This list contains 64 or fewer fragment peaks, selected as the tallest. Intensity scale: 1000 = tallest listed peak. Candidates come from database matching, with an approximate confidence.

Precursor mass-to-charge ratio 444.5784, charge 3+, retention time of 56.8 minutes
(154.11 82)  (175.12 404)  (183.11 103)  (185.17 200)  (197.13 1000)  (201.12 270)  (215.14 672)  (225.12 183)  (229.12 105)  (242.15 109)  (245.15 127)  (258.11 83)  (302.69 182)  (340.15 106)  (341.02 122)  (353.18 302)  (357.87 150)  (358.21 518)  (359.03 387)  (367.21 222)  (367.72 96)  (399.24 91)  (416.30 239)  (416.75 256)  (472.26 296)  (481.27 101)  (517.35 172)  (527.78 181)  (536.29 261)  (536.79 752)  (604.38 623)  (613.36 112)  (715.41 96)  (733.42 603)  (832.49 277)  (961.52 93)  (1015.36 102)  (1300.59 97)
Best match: ELQEVESTLKR - 0.99
Elemental formula: C56H98N16O21
Calculated mass: 1330.7092 Da
Error: +3.1 ppm
Bonds covered: 7 of 10
Taxon: Homo sapiens
Observed mass: 1330.713 Da
Order not fixed by the main ion series: E1-Q3, L9-K10
Fragment ions: y1+ = 175.12; y3+ = 416.30; y4+ = 517.35; y5+ = 604.38; y5++ = 302.69; y6+ = 733.42; y6++ = 367.21; y7+ = 832.49; y7++ = 416.75; y8+ = 961.52; y8++ = 481.27; y6-H2O+ = 715.41; y6-H2O++ = 358.21; y8-H2O++ = 472.26; y9-H2O++ = 536.29; y9-NH3++ = 536.79; b2-H2O+ = 225.12; b3-H2O+ = 353.18; a2+ = 215.14; int. EV-CO = 201.12; int. EV = 229.12; int. LQ = 242.15; int. QE = 258.11

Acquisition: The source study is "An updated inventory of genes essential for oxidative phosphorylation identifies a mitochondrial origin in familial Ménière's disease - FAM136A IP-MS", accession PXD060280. The sample derives from Homo sapiens. The proteins had been digested by trypsin. Run on Orbitrap Exploris 480, fragmented with HCD.